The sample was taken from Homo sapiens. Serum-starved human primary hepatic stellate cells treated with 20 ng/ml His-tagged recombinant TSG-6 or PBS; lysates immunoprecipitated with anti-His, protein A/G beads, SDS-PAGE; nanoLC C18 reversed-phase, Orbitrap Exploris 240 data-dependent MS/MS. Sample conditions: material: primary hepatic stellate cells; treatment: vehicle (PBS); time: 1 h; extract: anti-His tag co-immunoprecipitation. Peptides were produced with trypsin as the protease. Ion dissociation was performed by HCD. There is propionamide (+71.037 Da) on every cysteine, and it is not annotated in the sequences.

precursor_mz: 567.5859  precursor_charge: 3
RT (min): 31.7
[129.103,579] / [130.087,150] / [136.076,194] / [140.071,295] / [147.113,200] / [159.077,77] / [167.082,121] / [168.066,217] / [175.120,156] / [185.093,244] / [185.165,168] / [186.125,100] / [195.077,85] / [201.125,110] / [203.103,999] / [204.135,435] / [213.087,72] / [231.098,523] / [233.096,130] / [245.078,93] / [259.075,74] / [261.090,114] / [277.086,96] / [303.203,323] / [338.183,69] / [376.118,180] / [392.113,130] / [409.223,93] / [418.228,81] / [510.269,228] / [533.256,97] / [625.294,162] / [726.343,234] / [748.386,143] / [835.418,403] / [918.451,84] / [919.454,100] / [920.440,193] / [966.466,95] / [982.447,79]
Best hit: TEMEDLM[+15.9949]SSKDDVGK
Assignment confidence: 55%
Other possibilities: TEM[+15.9949]EDLMSSKDDVGK (prob. 45%)
The site of the modification is ambiguous.
Taxon: Homo sapiens
Measured neutral mass: 1699.736 Da
Ion assignments for the first candidate:
m/z 147.113: y1 +K
m/z 204.135: y2 +G
m/z 303.203: y3 +V
m/z 418.228: y4 +D
m/z 533.256: y5 +D
m/z 748.386: y7 +SK
m/z 835.418: y8 +S
m/z 982.447: y9 +M[+15.9949]
m/z 231.098: b2 +TE
m/z 129.103: y1-H2O
m/z 130.087: y1-NH3
m/z 186.125: y2-H2O
m/z 918.451: y9-CH4SO
m/z 213.087: b2-H2O
m/z 203.103: a2
m/z 233.096: EM-CO internal
m/z 245.078: ED internal
m/z 261.090: EM internal
m/z 376.118: MED internal